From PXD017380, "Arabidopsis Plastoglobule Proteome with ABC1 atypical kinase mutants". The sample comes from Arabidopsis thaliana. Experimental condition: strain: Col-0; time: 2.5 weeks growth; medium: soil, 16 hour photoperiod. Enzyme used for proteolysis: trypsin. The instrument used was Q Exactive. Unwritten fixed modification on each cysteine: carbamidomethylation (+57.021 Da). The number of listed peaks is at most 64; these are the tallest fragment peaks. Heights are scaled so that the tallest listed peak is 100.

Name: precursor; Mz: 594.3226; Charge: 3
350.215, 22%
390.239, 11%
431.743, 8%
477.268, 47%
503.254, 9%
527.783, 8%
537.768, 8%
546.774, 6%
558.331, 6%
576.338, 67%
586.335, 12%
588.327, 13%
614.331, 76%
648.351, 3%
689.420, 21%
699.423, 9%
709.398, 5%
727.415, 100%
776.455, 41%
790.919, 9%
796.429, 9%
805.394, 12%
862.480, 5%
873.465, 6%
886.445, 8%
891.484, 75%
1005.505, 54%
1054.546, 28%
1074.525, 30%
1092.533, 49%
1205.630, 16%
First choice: TVRQELYDSLVSKDK (99%)
Modifications: none
Elemental formula: C77H129N21O27
Calculated mass: 1779.9367 Da
Mass error: +5.2 ppm
Explained intensity: 91%
Bonds covered: 9 of 14
Matched peaks:
y_3 +KDK	390.239
y_4 +S	477.268
y_5 +V	576.338
y_6 +L	689.420
y_7 +S	776.455
y_8 +D	891.484
y_9 +Y	1054.546
y_9^2+	527.783
y_13^2+	790.919
b_5	614.331
b_6 +L	727.415
b_8 +YD	1005.505
b_8^2+	503.254
b_9 +S	1092.533
b_9^2+	546.774
b_10 +L	1205.630
y_5-H2O	558.331
y_8-H2O	873.465
b_6-H2O	709.398
b_9-H2O	1074.525
b_9-H2O^2+	537.768
a_5	586.335
a_6	699.423
precursor-H2O^3+	588.327